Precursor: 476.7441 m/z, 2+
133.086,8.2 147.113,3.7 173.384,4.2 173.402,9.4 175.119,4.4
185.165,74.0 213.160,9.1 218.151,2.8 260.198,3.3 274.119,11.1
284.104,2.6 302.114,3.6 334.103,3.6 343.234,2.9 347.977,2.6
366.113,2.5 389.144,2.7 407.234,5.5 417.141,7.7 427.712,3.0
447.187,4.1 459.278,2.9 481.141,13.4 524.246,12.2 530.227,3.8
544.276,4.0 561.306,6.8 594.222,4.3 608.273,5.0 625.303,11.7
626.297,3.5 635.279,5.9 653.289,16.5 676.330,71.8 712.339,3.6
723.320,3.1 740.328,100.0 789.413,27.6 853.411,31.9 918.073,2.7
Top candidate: VIDW(+31.99)M(+15.99)IK (probable, 90%)
Mods: dioxidation on W4 and oxidation on M5
Calculated mass: 951.4736 Da
Precursor error: +0.1 ppm
Matched intensity: 76%
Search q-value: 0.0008
Protein: Chaperone protein DnaK (dnaK, A0A0D8FY77)
Organism: Ferrimicrobium acidiphilum
Neutral mass: 951.474 Da
Annotated peaks:
147.113: y1
185.165: a2
213.160: b2
260.198: y2
334.103: internal DW(+31.99)
343.234: y3-CH4SO
366.113: internal W(+31.99)M(+15.99)
407.234: y3
447.187: internal IDW(+31.99)
481.141: internal DW(+31.99)M(+15.99)
561.306: y4-CH4SO
594.222: internal IDW(+31.99)M(+15.99)
608.273: y4-NH3
625.303: y4
676.330: y5-CH4SO
740.328: y5
789.413: y6-CH4SO
853.411: y6

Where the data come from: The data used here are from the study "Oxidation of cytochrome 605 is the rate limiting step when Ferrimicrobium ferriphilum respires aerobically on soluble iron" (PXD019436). Organism: Ferrimicrobium acidiphilum DSM 19497. Conditions of this sample: run type: fraction series; strain: DSM 19497; material: cells; fraction: basic reverse phase fraction 03. Protease: trypsin. Which instrument and fragmentation? Orbitrap Fusion and HCD.